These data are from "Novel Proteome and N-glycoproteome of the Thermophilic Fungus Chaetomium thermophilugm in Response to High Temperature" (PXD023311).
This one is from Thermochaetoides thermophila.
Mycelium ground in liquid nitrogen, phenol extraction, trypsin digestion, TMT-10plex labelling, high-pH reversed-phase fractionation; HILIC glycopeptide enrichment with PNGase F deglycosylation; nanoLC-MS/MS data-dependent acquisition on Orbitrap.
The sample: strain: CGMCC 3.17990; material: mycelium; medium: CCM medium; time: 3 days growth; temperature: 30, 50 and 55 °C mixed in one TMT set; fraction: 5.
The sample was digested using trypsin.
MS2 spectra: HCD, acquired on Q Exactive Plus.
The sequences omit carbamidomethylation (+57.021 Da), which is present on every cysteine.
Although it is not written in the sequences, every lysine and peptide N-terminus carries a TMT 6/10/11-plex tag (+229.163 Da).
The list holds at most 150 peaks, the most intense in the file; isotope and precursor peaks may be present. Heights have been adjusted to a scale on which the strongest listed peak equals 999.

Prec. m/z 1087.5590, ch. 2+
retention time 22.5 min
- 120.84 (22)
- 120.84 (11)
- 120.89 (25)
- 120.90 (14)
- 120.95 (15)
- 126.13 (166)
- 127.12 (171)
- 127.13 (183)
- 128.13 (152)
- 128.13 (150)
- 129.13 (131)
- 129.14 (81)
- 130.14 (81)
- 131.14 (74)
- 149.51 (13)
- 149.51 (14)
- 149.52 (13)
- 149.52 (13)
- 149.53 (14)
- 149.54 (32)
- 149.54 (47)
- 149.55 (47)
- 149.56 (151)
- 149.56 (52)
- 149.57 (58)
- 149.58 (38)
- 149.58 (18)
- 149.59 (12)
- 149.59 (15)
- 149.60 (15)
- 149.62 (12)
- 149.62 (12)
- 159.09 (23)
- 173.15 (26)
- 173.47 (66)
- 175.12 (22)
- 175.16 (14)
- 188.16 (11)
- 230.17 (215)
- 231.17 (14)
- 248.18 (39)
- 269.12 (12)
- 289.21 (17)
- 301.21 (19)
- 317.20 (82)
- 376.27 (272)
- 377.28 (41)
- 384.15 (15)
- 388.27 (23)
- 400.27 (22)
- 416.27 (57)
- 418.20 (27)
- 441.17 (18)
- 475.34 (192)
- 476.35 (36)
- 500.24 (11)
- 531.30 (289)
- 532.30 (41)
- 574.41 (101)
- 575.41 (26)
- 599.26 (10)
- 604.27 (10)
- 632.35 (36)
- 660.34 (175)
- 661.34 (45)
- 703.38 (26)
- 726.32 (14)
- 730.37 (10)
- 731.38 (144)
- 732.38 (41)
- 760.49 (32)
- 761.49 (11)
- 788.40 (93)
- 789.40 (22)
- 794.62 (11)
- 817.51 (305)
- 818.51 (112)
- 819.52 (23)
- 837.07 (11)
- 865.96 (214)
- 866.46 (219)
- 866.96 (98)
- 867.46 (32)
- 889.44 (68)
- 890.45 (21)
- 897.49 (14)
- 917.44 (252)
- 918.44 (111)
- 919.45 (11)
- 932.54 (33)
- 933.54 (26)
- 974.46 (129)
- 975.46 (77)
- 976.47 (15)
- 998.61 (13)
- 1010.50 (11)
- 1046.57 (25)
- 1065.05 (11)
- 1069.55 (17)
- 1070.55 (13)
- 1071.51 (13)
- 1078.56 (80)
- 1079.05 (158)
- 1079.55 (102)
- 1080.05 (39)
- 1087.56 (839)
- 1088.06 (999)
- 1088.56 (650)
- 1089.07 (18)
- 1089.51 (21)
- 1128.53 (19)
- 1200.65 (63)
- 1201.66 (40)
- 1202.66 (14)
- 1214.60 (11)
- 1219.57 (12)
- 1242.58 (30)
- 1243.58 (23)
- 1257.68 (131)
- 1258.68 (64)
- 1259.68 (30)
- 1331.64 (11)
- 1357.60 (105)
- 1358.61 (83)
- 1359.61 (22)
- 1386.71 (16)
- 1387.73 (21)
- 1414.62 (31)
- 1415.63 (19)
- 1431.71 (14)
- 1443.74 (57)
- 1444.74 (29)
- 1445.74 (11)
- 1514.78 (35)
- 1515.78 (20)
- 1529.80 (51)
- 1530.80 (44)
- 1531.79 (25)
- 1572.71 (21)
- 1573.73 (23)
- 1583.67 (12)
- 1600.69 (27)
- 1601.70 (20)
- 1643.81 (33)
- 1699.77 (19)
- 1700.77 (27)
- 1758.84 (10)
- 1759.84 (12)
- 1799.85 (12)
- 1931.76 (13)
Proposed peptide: SVDEAGEGPGNDGWVVK, 99%
Elemental formula: C89[13C]8H150N22[15N]2O32
Monoisotopic mass: 2173.1057 Da
Bonds covered: 16 of 16
Protein match: Tubulin-tyrosine ligase-like protein (CTHT_0042910, G0SAN5)
Residues: 305-321
Protein's organism: Chaetomium thermophilum
Order not shown by the fragments: none
Fragment ions: reporter ion = 126.13 | reporter ion = 127.12 | reporter ion = 127.13 | reporter ion = 128.13 | reporter ion = 128.13 | reporter ion = 129.13 | reporter ion = 129.14 | reporter ion = 130.14 | reporter ion = 131.14 | imm(W) = 159.09 | cleaved tag = 230.17 | cleaved tag M+1 = 231.17 | PGN internal = 269.12 | a(1) = 289.21 | b(1) = 317.20 | y(1) = 376.27 | y(1) M+1 = 377.28 | PGND internal = 384.15 | a(2) = 388.27 | b(2) = 416.27 | PGNDG internal = 441.17 | y(2) = 475.34 | y(2) M+1 = 476.35 | b(3) = 531.30 | b(3) M+1 = 532.30 | y(3) = 574.41 | y(3) M+1 = 575.41 | a(4) = 632.35 | b(4) = 660.34 | b(4) M+1 = 661.34 | a(5) = 703.38 | b(5) = 731.38 | b(5) M+1 = 732.38 | y(4) = 760.49 | y(4) M+1 = 761.49 | b(6) = 788.40 | b(6) M+1 = 789.40 | y(5) = 817.51 | y(5) M+1 = 818.51 | y(5) M+2 = 819.52 | a(7) = 889.44 | a(7) M+1 = 890.45 | b(7) = 917.44 | b(7) M+1 = 918.44 | b(7) M+2 = 919.45 | y(6) = 932.54 | y(6) M+1 = 933.54 | b(8) = 974.46 | b(8) M+1 = 975.46 | b(8) M+2 = 976.47 | y(7) = 1046.57 | b(9) = 1071.51 | precursor-H2O 2+ = 1078.56 | precursor-NH3 2+ = 1079.05 | precursor-NH3 2+ M+1 = 1079.55 | precursor-NH3 2+ M+2 = 1080.05 | precursor 2+ = 1087.56 | precursor 2+ M+1 = 1088.06 | precursor 2+ M+2 = 1088.56 | precursor 2+ M+3 = 1089.07 | b(10) = 1128.53 | y(9) = 1200.65 | y(9) M+1 = 1201.66 | y(9) M+2 = 1202.66 | b(11) = 1242.58 | b(11) M+1 = 1243.58 | y(10) = 1257.68 | y(10) M+1 = 1258.68 | y(10) M+2 = 1259.68 | b(12) = 1357.60 | b(12) M+1 = 1358.61 | b(12) M+2 = 1359.61 | y(11) = 1386.71 | b(13) = 1414.62 | b(13) M+1 = 1415.63 | y(12) = 1443.74 | y(12) M+1 = 1444.74 | y(12) M+2 = 1445.74 | y(13) = 1514.78 | y(13) M+1 = 1515.78 | a(14) = 1572.71 | b(14)-NH3 = 1583.67 | b(14) = 1600.69 | b(14) M+1 = 1601.70 | y(14) = 1643.81 | b(15) = 1699.77 | b(15) M+1 = 1700.77 | y(15) = 1758.84 | y(15) M+1 = 1759.84